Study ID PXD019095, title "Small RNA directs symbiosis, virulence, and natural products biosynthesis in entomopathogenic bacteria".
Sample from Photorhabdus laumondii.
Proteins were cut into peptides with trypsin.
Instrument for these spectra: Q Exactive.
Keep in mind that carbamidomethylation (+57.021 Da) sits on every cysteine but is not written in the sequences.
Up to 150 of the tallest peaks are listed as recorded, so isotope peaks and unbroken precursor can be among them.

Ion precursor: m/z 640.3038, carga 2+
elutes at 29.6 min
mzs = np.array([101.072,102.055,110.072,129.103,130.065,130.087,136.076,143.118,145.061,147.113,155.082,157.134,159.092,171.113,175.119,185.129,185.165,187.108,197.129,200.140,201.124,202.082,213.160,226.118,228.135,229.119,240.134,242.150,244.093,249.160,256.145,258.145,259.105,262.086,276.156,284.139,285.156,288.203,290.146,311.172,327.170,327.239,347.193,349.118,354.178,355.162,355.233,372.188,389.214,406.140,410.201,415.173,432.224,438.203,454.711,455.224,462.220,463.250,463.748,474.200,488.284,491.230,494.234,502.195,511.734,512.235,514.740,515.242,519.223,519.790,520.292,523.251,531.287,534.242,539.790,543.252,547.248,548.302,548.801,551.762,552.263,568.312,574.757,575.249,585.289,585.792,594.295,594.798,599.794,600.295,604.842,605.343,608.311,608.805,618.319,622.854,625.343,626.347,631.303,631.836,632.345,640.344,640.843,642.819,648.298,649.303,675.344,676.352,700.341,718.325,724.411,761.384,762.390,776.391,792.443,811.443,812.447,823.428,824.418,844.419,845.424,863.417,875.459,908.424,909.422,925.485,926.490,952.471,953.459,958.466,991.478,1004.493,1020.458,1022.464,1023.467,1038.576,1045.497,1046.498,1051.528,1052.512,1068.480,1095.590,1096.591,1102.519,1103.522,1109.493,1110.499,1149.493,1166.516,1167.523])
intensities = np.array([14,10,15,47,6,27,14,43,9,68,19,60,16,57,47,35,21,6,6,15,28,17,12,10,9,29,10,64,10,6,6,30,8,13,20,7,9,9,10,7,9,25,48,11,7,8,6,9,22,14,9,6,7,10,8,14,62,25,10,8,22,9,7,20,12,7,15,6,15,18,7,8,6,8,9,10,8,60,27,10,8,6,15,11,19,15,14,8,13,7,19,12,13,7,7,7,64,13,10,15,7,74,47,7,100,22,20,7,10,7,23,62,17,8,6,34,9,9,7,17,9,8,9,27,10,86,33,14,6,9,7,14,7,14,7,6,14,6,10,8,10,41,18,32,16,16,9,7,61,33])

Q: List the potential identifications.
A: IGSNM(ox)IWDAEK
How sure: secure

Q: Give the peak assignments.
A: 102.055 immonium E, 129.103 y(1)-H2O, 130.087 y(1)-NH3, 143.118 a(2), 147.113 y(1), 159.092 immonium W, 171.113 b(2), 240.134 b(3)-H2O, 258.145 b(3), 259.105 int(GSN), 276.156 y(2), 347.193 y(3), 349.118 int(SNM(ox)), 354.178 b(4)-H2O, 355.162 b(4)-NH3, 372.188 b(4), 406.140 int(GSNM(ox)), 454.711 y(7)²⁺, 455.224 b(5)-CH4SO, 462.220 y(4), 491.230 a(5), 502.195 b(5)-NH3, 511.734 y(8)²⁺, 512.235 y(8)²⁺ M+1, 519.223 b(5), 568.312 b(6)-CH4SO, 574.757 y(10)-H2O²⁺, 575.249 y(10)-NH3²⁺, 608.311 precursor-CH4SO²⁺, 608.805 precursor-CH4SO²⁺ M+1, 631.303 precursor-H2O²⁺, 648.298 y(5), 649.303 y(5) M+1, 761.384 y(6), 762.390 y(6) M+1, 844.419 y(7)-CH4SO, 845.424 y(7)-CH4SO M+1, 908.424 y(7), 909.422 y(7) M+1, 958.466 y(8)-CH4SO, 1022.464 y(8), 1023.467 y(8) M+1, 1045.497 y(9)-CH4SO, 1046.498 y(9)-CH4SO M+1, 1102.519 y(10)-CH4SO, 1103.522 y(10)-CH4SO M+1, 1109.493 y(9), 1110.499 y(9) M+1, 1149.493 y(10)-NH3, 1166.516 y(10), 1167.523 y(10) M+1